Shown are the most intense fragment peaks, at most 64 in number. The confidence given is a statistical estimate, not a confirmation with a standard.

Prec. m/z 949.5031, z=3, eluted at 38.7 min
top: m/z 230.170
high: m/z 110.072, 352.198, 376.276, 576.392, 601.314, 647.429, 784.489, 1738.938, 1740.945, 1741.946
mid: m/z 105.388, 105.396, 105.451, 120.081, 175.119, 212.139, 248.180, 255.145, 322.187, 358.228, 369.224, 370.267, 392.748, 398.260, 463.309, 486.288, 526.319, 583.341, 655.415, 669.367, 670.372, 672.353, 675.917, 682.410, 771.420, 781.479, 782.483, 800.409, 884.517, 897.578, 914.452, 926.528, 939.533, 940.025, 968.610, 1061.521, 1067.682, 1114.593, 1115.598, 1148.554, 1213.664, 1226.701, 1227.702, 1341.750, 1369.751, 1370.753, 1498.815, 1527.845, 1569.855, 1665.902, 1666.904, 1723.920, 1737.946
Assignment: (tmt)-QQN(deam)AQGGFSSTQDTVVALHALSK(tmt)
Conf.: almost certain
Modified residues: a TMT 6/10/11-plex tag on the N-terminus, deamidation on N3 and a TMT 6/10/11-plex tag on K23; Precursor error: -3.5 ppm; Intensity explained: 42%; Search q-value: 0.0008; From protein: Alpha-2-macroglobulin (A2M, P01023); Protein positions: 1241-1263; Protein's organism: Homo sapiens; Precursor neutral mass: 2845.487 Da; Residues the ladder does not order: S10-V15
Ion assignments:
  110.072 immonium H
  120.081 immonium F
  230.170 whole tag
  322.187 internal-ALH
  358.228 b1
  376.276 y1
  392.748 y5²⁺
  463.309 y2
  486.288 b2
  576.392 y3
  601.314 b3
  647.429 y4
  672.353 b4
  784.489 y5
  800.409 b5
  897.578 y6
  914.452 b7
  968.610 y7
  1061.521 b8
  1067.682 y8
  1114.593 y20-H2O²⁺
  1148.554 b9

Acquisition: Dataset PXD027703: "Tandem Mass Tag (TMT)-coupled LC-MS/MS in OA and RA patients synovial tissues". The material is from Homo sapiens. Experimental condition: run type: fraction series; material: synovial tissue; mixed groups: rheumatoid arthritis pools and osteoarthritis pools; extract: high pH reversed-phase peptide fraction. Protease for the digest: trypsin. Setup: Q Exactive, HCD.